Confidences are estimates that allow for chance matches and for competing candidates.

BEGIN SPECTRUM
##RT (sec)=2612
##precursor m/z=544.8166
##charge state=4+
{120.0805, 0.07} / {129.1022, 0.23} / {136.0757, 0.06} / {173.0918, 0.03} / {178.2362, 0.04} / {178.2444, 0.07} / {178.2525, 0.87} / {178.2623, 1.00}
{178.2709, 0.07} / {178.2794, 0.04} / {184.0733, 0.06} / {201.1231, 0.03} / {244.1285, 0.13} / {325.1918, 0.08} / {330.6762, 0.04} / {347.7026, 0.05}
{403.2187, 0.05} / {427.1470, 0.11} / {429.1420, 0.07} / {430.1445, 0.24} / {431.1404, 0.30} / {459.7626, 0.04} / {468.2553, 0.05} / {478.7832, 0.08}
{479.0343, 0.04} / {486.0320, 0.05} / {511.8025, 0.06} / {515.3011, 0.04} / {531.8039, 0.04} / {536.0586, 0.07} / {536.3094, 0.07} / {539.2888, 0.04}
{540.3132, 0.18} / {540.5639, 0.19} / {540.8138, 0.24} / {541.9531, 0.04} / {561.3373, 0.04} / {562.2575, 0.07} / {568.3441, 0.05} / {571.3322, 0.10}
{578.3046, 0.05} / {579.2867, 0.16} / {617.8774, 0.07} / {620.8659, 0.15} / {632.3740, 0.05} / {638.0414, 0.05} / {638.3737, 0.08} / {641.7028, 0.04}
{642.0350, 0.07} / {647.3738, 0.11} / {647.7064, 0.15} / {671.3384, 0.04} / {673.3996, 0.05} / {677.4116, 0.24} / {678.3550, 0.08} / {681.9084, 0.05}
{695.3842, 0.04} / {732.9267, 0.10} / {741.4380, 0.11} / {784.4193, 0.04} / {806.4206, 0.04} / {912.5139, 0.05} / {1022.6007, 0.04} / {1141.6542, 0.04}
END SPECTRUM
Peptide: QPKGGQVQIVTKKIDLSHVT
Match probability: 0.90
Competing matches: none in contention
PTMs: none | Elemental formula: C96H166N28O29 | Calculated mass: 2175.2376 Da | Precursor error: -0.1 ppm | Cleavages seen: 8 of 19 | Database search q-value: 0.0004 | From protein: Microtubule-associated protein 2 (MAP2, P11137) | Location: 1686-1705 | Neutral mass: 2175.237 Da | Residues whose order the peaks leave open: Q1-G5, Q6-V7, T11-K12, D15-T20
Peak labels: [(201.1231, "y_2-H2O"), (403.2187, "b_8-H2O(2+)"), (459.7626, "b_9-H2O(2+)"), (468.2553, "b_5"), (511.8025, "y_9-H2O(2+)"), (540.3132, "parent-H2O(4+)"), (540.5639, "parent-NH3(4+)"), (540.8138, "parent-NH3(4+) 13C"), (571.3322, "y_10(2+)"), (578.3046, "b_6-H2O"), (579.2867, "b_6-NH3"), (620.8659, "y_11(2+)"), (671.3384, "y_6"), (677.4116, "y_12(2+)"), (678.3550, "b_7-NH3"), (695.3842, "b_7"), (732.9267, "y_13-NH3(2+)"), (741.4380, "y_13(2+)"), (784.4193, "y_7"), (806.4206, "b_8-NH3"), (912.5139, "y_8"), (1022.6007, "y_9-H2O"), (1141.6542, "y_10")]

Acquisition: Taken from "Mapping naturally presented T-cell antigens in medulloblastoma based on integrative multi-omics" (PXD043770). Organism: Homo sapiens. Sample details: material: brain tumor tissue; clinical group: medulloblastoma; extract: HLA class II immunoprecipitation (Tü39 and L243). Take into account that no protease digestion was applied to these peptides. These are HCD spectra acquired on Orbitrap Fusion Lumos.